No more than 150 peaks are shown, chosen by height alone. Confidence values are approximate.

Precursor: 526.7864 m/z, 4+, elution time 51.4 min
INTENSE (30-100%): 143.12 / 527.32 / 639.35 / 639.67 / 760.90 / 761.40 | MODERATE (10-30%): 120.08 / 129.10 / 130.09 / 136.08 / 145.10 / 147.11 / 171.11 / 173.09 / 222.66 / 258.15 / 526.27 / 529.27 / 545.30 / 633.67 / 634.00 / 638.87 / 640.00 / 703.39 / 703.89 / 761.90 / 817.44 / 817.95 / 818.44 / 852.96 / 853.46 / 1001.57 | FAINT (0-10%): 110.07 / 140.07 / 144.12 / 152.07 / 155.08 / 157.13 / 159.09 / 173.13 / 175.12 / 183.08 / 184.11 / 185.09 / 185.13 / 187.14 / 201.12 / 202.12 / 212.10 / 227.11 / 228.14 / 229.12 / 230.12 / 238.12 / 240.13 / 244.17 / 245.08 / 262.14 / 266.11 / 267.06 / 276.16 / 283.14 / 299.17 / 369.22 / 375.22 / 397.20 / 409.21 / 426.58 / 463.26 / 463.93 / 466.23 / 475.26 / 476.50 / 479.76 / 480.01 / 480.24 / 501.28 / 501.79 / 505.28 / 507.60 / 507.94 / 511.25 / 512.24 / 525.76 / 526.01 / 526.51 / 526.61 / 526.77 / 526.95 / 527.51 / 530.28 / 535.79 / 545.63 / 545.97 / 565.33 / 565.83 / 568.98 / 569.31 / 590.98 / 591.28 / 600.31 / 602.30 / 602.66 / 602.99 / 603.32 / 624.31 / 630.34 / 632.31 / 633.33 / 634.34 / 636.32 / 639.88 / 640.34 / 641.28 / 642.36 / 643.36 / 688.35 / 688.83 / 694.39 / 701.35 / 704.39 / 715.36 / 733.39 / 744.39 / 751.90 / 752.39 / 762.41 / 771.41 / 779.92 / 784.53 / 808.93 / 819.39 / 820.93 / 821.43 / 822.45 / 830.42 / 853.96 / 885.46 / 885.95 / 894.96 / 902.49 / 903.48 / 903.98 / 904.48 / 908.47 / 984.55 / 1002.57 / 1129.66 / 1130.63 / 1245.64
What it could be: {"AVQTALDEFKVERELVEK": "99%"}
PTMs: none
Cleavages seen: 14 of 17
Order taken from the database: A1-V2, E12-R13, E14-L15
Marked peaks: 143.12 [a2], 760.90 [y12++], 761.40 [y12++ isotope], 129.10 [y1-H2O], 817.44 [y13++], 171.11 [b2], 147.11 [y1], 817.95 [y13++ isotope], 852.96 [y14++], 130.09 [y1-NH3], 703.39 [y11++], 853.46 [y14++ isotope], 120.08 [immonium F], 145.10 [int TA-CO], 173.09 [int TA], 545.30 [y13+++], 638.87 [y10++], 818.44 [y13++ 2nd isotope], 761.90 [y12++ 2nd isotope], 703.89 [y11++ isotope], 1001.57 [y8], 258.15 [y2-H2O], 201.12 [int LD-CO], 545.63 [y13+++ isotope], 853.96 [y14++ 2nd isotope], 903.48 [y15++], 157.13 [int AL-CO], 507.60 [y12+++], 903.98 [y15++ isotope], 568.98 [y14+++], 501.28 [y8++], 507.94 [y12+++ isotope], 276.16 [y2], 885.46 [y7-NH3], 602.99 [y15+++ isotope], 144.12 [a2 isotope], 752.39 [y12-NH3++], 1129.66 [y9], 602.66 [y15+++], 212.10 [int QT-H2O], 230.12 [int QT], 565.33 [y9++], 902.49 [y7], 704.39 [y11++ 2nd isotope], 229.12 [int LD], 904.48 [y15++ 2nd isotope], 185.13 [int AL], 694.39 [y11-H2O++], 155.08 [int TA-H2O], 751.90 [y12-H2O++], 202.12 [int QT-CO], 299.17 [b3], 545.97 [y13+++ 2nd isotope], 245.08 [int DE], 228.14 [int VQ], 565.83 [y9++ isotope], 375.22 [y3], 744.39 [b13++], 501.79 [y8++ isotope], 762.41 [y12++ 3rd isotope], 894.96 [y15-NH3++], 984.55 [y8-NH3]

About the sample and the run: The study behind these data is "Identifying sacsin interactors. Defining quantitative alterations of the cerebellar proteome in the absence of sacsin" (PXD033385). Organisms in this study: Homo sapiens and Mus musculus. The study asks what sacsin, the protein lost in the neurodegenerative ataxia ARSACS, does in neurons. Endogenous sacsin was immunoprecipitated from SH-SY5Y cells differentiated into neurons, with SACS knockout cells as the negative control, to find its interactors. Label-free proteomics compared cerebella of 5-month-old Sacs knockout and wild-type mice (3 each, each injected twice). Experimental condition: strain: C57BL/6; material: cerebellum; genotype: Sacs knockout; extract: whole tissue lysate (8 M urea); method: Orbitrap Exploris 480. Peptides were produced with trypsin as the protease. The spectra were recorded with HCD fragmentation.